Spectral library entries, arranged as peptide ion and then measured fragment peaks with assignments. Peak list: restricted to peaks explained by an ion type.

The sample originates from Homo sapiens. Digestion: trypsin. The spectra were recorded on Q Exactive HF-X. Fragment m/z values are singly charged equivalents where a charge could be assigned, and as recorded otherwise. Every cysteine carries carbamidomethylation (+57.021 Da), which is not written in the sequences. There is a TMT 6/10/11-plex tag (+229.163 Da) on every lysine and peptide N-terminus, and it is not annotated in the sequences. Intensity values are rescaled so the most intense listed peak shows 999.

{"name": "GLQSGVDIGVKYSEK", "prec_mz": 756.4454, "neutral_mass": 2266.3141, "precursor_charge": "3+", "mz": [101.071,136.076,230.171,287.192,372.282,376.277,400.277,500.340,505.319,528.336,592.352,615.372,672.390,771.459,886.486,1112.675,1155.661,1211.743,1268.766,1381.850,1740.004], "relInt": [91,113,999,164,118,233,155,43,51,149,122,46,88,51,348,145,46,58,149,391,72], "ann": ["Q immonium","Y immonium","tag ion","b1","a2","y1","b2","a3","y2","b3","y3","b4","b5","b6","b7","y5","b10","y6","y7","y8","y12"]}
ID confidence: almost certain

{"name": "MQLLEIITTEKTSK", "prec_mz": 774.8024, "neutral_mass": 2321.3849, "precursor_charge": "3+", "mz": [101.071,102.055,230.171,333.217,356.219,361.212,376.277,463.309,489.271,564.358,574.362,602.355,715.440,844.483,921.617,957.568,1050.659,1070.652,1151.704,1252.755,1365.840,1478.925,1607.967,1721.054,2322.397], "relInt": [71,37,879,74,30,153,220,74,179,73,43,147,116,212,96,115,43,48,97,135,106,66,70,54,999], "ann": ["Q immonium","E immonium","tag ion","a1","int(LLE)","b1","y1","y2","b2","y3","a3","b3","b4","b5","y4","b6","y5","b7","y6","y7","y8","y9","y10","y11","p"]}
ID confidence: almost certain

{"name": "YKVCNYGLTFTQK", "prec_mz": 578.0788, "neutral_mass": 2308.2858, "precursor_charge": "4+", "mz": [120.081,136.076,221.129,230.171,244.158,249.124,376.277,487.309,504.336,605.384,734.441,750.493,752.453,821.567,849.561,981.599,1009.592,1095.641,1123.636,1258.705,1286.700,1315.725,1326.697,1343.722,1428.811,1456.806,1539.842,1557.855], "relInt": [583,312,136,561,47,53,600,162,310,245,41,105,74,74,190,57,212,195,691,375,311,50,54,999,155,189,188,67], "ann": ["F immonium","Y immonium","int(TF-CO)","tag ion","y2-NH3²⁺","int(TF)","y1","y2-NH3","y2","y3","y4-H2O","b2","y4","a3","b3","a4","b4","a5","b5","a6","b6","a7","b7-NH3","b7","a8","b8","b9-H2O","b9"]}
ID confidence: almost certain

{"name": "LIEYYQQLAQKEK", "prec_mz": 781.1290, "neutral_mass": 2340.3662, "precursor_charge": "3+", "mz": [101.071,102.055,136.076,230.171,315.260,343.255,376.277,456.339,487.308,505.319,585.382,748.446,862.578,911.510,1061.677], "relInt": [52,43,145,999,70,129,297,53,55,78,64,70,79,35,43], "ann": ["Q immonium","E immonium","Y immonium","tag ion","a1","b1","y1","b2","y2-H2O","y2","b3","b4","y3","b5","y5"]}
ID confidence: almost certain